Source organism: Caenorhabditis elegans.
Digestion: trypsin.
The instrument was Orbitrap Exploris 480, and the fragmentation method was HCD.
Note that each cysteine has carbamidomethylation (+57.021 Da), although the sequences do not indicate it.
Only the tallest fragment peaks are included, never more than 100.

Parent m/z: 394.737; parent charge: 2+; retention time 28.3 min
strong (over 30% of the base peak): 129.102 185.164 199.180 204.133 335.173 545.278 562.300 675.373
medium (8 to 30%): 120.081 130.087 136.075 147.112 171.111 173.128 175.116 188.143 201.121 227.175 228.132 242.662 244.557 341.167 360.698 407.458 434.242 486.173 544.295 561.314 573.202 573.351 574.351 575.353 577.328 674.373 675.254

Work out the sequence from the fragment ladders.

Precursor record: m/z 394.737 | charge 2+ | neutral mass 787.459 Da.

y ladder, starting at 19.018 for water plus a proton, read from the C-terminus:
y1 147.112: +128.094 = K
y2 204.133: +57.021 = G
y3 335.173: +131.040 = M
y4 434.242: +99.069 = V
y5 562.300: +128.058 = Q
y6 675.373: +113.073 = L/I
Gap from the last y ion to MH+: 113.09 = L/I

The assignment is LLQVMGK, and calculation gives its mass as 787.463 Da. The steps do not tell L from I, so the letters chosen there are not shown by the ladders.

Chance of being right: 99%
Annotation: y1-H2O at 129.102, y1-NH3 at 130.087, y1 at 147.112, a2 at 199.180, y2 at 204.133, b2 at 227.175, int QV at 228.132, y3 at 335.173, y4 at 434.242, y5-NH3 at 545.278, y5 at 562.300, y6 at 675.373